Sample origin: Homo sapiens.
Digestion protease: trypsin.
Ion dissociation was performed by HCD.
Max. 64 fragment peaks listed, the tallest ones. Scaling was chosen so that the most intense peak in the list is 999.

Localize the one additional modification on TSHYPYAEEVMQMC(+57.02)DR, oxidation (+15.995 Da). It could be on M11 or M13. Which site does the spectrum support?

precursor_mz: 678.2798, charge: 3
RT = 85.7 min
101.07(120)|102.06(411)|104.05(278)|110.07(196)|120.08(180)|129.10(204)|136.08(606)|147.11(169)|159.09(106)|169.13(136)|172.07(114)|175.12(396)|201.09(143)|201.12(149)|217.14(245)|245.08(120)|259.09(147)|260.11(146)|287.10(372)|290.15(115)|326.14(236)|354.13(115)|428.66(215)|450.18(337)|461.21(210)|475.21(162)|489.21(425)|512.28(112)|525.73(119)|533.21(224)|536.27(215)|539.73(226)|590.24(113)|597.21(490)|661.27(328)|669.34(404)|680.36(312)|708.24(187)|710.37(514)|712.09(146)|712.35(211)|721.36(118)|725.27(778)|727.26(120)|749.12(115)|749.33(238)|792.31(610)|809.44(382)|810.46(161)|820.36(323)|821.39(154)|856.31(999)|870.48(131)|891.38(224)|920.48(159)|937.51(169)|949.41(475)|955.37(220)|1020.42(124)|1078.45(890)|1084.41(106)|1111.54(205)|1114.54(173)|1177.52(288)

M13 carries the modification: TSHYPYAEEVMQM(+15.99)C(+57.02)DR. M13 fits y4 at 597.21 and y5 at 725.27; the alternative, M11, fails to.

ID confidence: 0.99
Fragment ions: y1 (175.12); y2 (290.15); y3 (450.18); y4 (597.21); y5 (725.27); y6 (856.31); y6^2 (428.66); y7 (955.37); y8 (1084.41); b3 (326.14); b4 (489.21); b6 (749.33); b7 (820.36); b8 (949.41); b8^2 (475.21); b9 (1078.45); b9^2 (539.73); b10 (1177.52); y4-CH4SO (533.21); y5-CH4SO (661.27); y5-NH3 (708.24); y5-H2O^2 (354.13); y6-CH4SO (792.31); y7-CH4SO (891.38); y8-CH4SO (1020.42); internal AE (201.09); internal EE (259.09); internal MQ (260.11); internal PYAEE (590.24); imm. Q (101.07); imm. E (102.06); imm. M (104.05); imm. H (110.07); imm. Y (136.08)